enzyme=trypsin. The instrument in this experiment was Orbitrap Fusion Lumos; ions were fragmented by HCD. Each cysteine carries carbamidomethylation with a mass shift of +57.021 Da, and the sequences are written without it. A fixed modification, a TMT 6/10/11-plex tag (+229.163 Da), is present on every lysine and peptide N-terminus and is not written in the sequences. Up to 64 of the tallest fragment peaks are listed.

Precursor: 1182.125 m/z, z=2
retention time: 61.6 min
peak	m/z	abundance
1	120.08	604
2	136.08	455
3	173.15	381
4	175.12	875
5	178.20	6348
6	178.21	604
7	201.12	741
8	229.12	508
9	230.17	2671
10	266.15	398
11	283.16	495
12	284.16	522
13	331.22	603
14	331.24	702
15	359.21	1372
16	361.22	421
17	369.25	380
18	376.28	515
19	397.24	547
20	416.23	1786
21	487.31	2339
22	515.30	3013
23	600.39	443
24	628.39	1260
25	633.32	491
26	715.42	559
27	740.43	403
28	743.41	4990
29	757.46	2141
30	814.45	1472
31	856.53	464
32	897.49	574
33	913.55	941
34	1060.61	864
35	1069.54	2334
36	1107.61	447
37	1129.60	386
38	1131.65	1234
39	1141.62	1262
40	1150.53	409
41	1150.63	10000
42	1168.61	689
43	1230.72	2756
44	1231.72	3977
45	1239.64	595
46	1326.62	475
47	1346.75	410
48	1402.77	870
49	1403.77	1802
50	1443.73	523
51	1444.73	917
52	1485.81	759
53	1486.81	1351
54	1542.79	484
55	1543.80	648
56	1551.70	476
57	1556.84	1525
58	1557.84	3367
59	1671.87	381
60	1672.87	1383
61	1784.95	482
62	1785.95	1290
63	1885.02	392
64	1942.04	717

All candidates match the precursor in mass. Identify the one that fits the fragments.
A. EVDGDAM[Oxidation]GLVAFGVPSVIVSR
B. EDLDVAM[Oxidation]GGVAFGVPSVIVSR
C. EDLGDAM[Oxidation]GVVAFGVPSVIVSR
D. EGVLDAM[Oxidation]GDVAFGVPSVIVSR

Answer: D
For the b and y ions, the match counts are 9 for A, 9 for B, 9 for C and 15 for D.

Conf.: 99%
Marked peaks:
  743.41 b5
  1231.72 y12 isotope
  515.30 b3
  1230.72 y12
  230.17 tag ion
  487.31 a3
  1069.54 b9-CH4SO
  757.46 y7
  416.23 b2
  1556.84 y16-CH4SO
  814.45 b6
  359.21 b1
  1486.81 y15-CH4SO isotope
  628.39 b4
  1131.65 y11
  913.55 y9
  1444.73 b13-CH4SO isotope
  175.12 y1
  1402.77 y14
  1060.61 y10
  1485.81 y15-CH4SO
  1168.61 b10-CH4SO
  1543.80 b14-CH4SO isotope
  120.08 immonium F
  331.22 a1
  1239.64 b11-CH4SO
  897.49 b7-CH4SO
  715.42 a5
  397.24 PSVI internal
  1443.73 b13-CH4SO
  284.16 VPS internal
  1542.79 b14-CH4SO
  1784.95 y18-CH4SO
  856.53 y8
  600.39 a4
  361.22 y3
  740.43 y7-NH3
  266.15 VPS-H2O internal
  1671.87 y17-CH4SO